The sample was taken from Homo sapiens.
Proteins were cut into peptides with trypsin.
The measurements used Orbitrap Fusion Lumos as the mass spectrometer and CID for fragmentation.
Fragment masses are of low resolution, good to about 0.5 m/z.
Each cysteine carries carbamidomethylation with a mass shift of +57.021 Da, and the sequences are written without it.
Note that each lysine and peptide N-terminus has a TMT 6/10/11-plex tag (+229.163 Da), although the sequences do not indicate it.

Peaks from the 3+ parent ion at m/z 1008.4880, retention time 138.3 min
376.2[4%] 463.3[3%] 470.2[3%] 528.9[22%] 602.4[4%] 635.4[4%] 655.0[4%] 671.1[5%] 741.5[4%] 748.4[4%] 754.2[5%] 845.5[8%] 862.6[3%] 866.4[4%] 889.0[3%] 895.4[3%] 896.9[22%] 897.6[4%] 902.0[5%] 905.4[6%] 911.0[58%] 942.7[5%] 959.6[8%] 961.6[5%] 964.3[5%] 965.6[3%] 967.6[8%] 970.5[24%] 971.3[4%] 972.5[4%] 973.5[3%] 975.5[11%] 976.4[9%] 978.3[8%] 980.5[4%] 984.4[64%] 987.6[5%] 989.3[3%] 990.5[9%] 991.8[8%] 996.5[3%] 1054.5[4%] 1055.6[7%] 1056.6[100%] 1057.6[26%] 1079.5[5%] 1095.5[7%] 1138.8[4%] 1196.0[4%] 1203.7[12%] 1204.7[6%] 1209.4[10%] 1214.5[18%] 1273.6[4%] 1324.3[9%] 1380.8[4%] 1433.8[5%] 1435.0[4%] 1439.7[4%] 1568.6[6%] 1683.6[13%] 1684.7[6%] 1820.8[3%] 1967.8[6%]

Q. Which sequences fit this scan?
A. FCLSETSCPQEDHFPPNLCVK
Est. probability: 0.99

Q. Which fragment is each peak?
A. {"y1": 376.2, "y7 2+ or y11 3+": 528.9, "y8 2+": 602.4, "y3": 635.4, "y9 2+": 671.1, "y4": 748.4, "y5-NH3": 845.5, "y5": 862.6, "b5": 866.4, "y13-NH3 2+ or y13-H2O 2+": 896.9, "b13-H2O 2+": 902.0, "y13 2+": 905.4, "b13 2+": 911.0, "y6": 959.6, "b6": 967.6, "b14-H2O 2+": 975.5, "b14 2+": 984.4, "b7": 1054.5, "y7": 1056.6, "y7 M+1": 1057.6, "y16 2+": 1079.5, "y8": 1203.7, "y8 M+1": 1204.7, "b8": 1214.5, "y20 2+": 1324.3, "b10": 1439.7, "b11": 1568.6, "b12": 1683.6, "b12 M+1": 1684.7, "b13": 1820.8, "b14": 1967.8}

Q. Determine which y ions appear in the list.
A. y1, y3, y4, y5, y6, y7, y8, y9, y13, y16 and y20.

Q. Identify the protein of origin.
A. E3 SUMO-protein ligase PIAS1 (PIAS1, O75925), residues 202 to 222.